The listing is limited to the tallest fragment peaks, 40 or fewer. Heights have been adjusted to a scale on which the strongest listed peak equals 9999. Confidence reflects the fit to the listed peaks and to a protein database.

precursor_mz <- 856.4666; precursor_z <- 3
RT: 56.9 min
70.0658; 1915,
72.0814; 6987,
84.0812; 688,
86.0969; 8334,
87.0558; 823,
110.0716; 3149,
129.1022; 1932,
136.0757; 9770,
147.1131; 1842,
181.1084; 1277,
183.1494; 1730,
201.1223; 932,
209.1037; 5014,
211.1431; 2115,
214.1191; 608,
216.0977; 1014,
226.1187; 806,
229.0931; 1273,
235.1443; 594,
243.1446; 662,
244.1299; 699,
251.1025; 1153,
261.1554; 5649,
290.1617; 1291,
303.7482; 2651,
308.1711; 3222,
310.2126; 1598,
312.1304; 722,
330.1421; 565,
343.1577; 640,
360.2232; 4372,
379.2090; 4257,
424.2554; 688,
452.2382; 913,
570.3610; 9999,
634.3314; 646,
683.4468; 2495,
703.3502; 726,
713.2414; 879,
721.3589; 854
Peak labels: y(1) (147.1131), y(2) (261.1554), y(3) (360.2232), y(5) (570.3610), y(6) (683.4468), b(2) (209.1037), b(3) (308.1711), b(4) (379.2090), b(7) (634.3314), b(8) (721.3589), y(1)-18 (129.1022), y(2)-18 (243.1446), y(2)-17 (244.1299), b(3)-18 (290.1617), b(8)-18 (703.3502), b(10)-18^2 (452.2382), a(2) (181.1084), internal LP-28 (183.1494), internal SI (201.1223), internal LP (211.1431), internal VN (214.1191), internal NT (216.0977), internal NN (229.0931), internal SY (251.1025), internal PIV (310.2126), internal NNT-18 (312.1304), internal NNT (330.1421), internal PIVN (424.2554), P immonium (70.0658), V immonium (72.0814), K-17 immonium (84.0812), L/I immonium (86.0969), N immonium (87.0558), H immonium (110.0716), Y immonium (136.0757)
Putative peptide: HAVAPTGSISYVNNTTASLLPIVNK
Estimated confidence: 0.90
Modified residues: none; Calculated monoisotopic mass: 2566.3755 Da; Backbone bonds with an ion: 10 of 24; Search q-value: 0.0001; Protein match: Ribonucleoside-diphosphate reductase (FTRO_0060910, A0A3F3H4H7); Residues: 578-602; Order taken from the database: H1-A2, P5-G7, I9-L19, P21-I22

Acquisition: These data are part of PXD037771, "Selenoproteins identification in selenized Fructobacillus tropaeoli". Sample source (organism): Fructobacillus tropaeoli. Conditions of this sample: strain: CRL 2034; material: cell-free extract; medium: MRSf; time: 24 h growth; extract: size-exclusion chromatography selenium peak fraction, trypsin digest. Protease for the digest: trypsin. Acquisition details: instrument Q Exactive HF, fragmentation HCD.